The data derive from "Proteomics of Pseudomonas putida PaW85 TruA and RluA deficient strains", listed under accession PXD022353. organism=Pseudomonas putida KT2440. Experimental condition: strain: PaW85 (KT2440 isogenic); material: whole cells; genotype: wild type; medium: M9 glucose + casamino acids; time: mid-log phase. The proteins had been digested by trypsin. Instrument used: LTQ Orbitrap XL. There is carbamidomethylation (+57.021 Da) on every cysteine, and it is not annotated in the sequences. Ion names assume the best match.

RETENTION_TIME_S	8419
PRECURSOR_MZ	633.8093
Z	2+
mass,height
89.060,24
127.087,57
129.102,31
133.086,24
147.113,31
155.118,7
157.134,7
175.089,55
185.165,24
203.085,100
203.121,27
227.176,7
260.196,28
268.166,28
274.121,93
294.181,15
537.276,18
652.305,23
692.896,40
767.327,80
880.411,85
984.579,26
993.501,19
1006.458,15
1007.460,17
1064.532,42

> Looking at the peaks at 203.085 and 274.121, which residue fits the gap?
They sit 71.036 apart, and that matches alanine (A) (residue mass 71.037).

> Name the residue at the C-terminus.
Arginine (R)

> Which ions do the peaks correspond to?
537.28 is y4, 652.31 is y5, 767.33 is y6, 880.41 is y7, 993.50 is y8, 1064.53 is y9, 203.09 is b2, 274.12 is b3, 175.09 is a2, 227.18 is LL internal

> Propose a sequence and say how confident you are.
{"AMALLDDYAQR": 0.99}

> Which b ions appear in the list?
b2 and b3.

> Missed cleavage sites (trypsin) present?
None.